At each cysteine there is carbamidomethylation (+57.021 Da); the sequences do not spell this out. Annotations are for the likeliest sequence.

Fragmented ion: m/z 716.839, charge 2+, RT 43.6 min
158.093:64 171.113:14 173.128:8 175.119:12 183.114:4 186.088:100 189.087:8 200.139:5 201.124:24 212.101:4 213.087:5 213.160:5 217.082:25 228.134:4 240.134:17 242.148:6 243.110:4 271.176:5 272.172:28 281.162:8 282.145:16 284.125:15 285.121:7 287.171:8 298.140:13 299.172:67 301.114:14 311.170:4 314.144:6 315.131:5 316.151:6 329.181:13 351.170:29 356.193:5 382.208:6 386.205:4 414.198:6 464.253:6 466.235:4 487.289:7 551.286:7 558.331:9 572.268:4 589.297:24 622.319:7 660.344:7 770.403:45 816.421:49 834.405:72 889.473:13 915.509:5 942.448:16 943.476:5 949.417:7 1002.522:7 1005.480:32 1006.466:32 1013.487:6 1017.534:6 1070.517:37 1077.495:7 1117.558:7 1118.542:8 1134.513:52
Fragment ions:
- 158.093: a2
- 171.113: internal IG
- 173.128: internal SI-CO
- 183.114: internal SI-H2O
- 186.088: b2
- 201.124: internal SI
- 213.087: internal DP
- 242.148: internal AIG
- 271.176: a3
- 281.162: b3-H2O
- 282.145: b3-NH3
- 284.125: internal PDA
- 287.171: y3-CH4SO
- 299.172: b3
- 301.114: internal GAGD
- 329.181: internal ASIG
- 351.170: y3
- 356.193: b4
- 464.253: y4
- 487.289: y5-CH4SO
- 551.286: y5
- 622.319: y6
- 770.403: y8-CH4SO
- 834.405: y8
- 942.448: y10-CH4SO
- 1013.487: y11-CH4SO
- 1070.517: y12-CH4SO
- 1077.495: y11
- 1134.513: y12
What it could be:
  NAIGAGDPDASIGM(+15.99)K (99%)
Modifications: oxidation on M14; Elemental formula: C58H97N17O23S; Calculated mass: 1431.6664 Da; Bond coverage: 8 of 14; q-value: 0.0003; From protein: Mitochondrial carrier protein (THAPSDRAFT_21069, B8BSF4); Residues: 87-101; Stretches of unproven order: N1-A2, A5-D7, P8-D9, G13-K15

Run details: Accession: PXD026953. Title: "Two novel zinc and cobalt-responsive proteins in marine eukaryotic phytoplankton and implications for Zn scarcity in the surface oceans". Sample conditions: organism: Thalassiosira pseudonana; strain: CCMP1335; material: whole cells; treatment: cobalt added (no zinc); time: log phase; medium: EDTA-buffered trace metal seawater medium. The digest was prepared with trypsin. Spectra were acquired on Q Exactive.